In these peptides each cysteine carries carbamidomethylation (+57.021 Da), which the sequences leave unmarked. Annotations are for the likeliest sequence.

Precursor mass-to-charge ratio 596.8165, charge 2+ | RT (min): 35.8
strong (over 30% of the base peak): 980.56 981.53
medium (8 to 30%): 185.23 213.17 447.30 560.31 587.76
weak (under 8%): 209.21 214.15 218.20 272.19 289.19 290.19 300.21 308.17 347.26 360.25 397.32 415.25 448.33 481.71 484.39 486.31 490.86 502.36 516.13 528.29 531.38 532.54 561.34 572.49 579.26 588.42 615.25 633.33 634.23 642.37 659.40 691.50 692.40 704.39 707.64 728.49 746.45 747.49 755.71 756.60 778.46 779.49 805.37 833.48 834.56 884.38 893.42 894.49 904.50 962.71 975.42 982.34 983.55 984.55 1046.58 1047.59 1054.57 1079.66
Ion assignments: y(10) 980.56 | y(10) iso1 981.53 | b(2) 213.17 | precursor-18^2 587.76 | a(2) 185.23 | y(5) 447.30 | y(6) 560.31 | y(7) 691.50 | y(4) 360.25 | b(6) 633.33 | b(7) 746.45 | y(8) 778.46 | b(5) 502.36 | y(9) 893.42 | y(6) iso1 561.34 | b(4) 415.25 | y(3) 289.19 | y(9) iso1 894.49 | b(3) 300.21 | y(8) iso1 779.49 | b(8) 833.48 | b(6)-18 615.25 | b(10) 975.42 | y(10)^2 490.86 | y(7) iso1 692.40 | b(7) iso1 747.49 | b(6) iso1 634.23 | y(5) iso1 448.33 | b(8) iso1 834.56
Leading candidate: LVSDSMISAAAK
Confidence: 99%
Alternatives: none found
Chemical formula: C50H89N13O18S; Mass error: +1.3 ppm; Cleavages seen: 9 of 11; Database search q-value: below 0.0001; Order not fixed by the main ion series: L1-V2, A11-K12

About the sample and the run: Sample species: Cutibacterium granulosum DSM 20700. Proteolysis was carried out with trypsin. Peptides were fragmented with CID and the spectra were recorded on Orbitrap Fusion Lumos. Fragment masses are of low resolution, good to about 0.5 m/z.